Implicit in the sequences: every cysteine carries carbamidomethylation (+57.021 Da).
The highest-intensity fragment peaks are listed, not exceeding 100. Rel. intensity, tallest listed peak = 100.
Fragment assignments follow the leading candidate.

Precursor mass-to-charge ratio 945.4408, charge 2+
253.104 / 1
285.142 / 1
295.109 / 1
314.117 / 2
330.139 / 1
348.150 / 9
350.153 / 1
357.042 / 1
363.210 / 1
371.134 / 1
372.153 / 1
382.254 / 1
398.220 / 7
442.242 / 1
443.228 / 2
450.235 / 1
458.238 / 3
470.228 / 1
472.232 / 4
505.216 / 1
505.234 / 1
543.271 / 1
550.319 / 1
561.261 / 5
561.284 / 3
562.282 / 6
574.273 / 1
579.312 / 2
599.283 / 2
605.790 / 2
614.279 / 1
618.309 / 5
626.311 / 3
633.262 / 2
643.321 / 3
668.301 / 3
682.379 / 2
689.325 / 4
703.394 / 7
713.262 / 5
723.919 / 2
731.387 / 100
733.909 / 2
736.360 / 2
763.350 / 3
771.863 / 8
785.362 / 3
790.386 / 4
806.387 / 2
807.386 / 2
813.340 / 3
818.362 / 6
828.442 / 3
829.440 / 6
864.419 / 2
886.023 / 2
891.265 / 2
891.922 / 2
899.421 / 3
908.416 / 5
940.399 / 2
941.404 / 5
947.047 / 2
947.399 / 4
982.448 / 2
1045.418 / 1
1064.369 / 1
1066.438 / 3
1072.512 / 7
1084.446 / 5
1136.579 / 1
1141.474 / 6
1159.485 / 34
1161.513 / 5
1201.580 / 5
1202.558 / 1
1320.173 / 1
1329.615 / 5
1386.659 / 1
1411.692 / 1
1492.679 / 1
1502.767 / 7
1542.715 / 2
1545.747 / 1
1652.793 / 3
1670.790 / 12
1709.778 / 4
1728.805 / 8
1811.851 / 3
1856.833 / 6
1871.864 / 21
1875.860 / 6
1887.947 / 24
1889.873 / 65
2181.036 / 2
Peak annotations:
  348.150 y4
  561.261 y7
  689.325 y8
  818.362 y9
  947.399 y10
  1159.485 y12
  1492.679 y15
  398.220 b3
  561.284 b4
  618.309 b5
  731.387 b6
  828.442 b7
  1072.512 b9
  1329.615 b11
  1386.659 b12
  1542.715 b14
  771.863 b14²⁺
  1670.790 b15
  864.419 b16²⁺
  330.139 y4-H2O
  1045.418 y11-NH3
  1141.474 y12-H2O
  543.271 b4-H2O
  763.350 b14-NH3²⁺
  1652.793 b15-H2O
  1709.778 b16-H2O
  899.421 b17-NH3²⁺
  703.394 a6
  1889.873 precursor
  372.153 int(EQGG)
Peptide call: HFLYGLPN[+0.9840]EEQGGVQGSG (almost certain, 98%)
Elemental formula: C83H120N22O29
Precursor mass error: +4.2 ppm
Explained intensity: 60%
Protein: Natural resistance-associated macrophage protein 1 (Slc11a1, P41251)
Position in protein: 531-548
Protein's organism: Mus musculus
Residues whose order the peaks leave open: H1-L3, G13-V14, S17-G18

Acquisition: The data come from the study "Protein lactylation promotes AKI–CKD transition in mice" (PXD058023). Species of origin: Mus musculus. Experimental condition: material: kidney. Digestion enzyme: trypsin. Acquisition was done on timsTOF Pro. These are deconvoluted peaks, so an ion of higher charge, the precursor included, can appear at its 1+ m/z.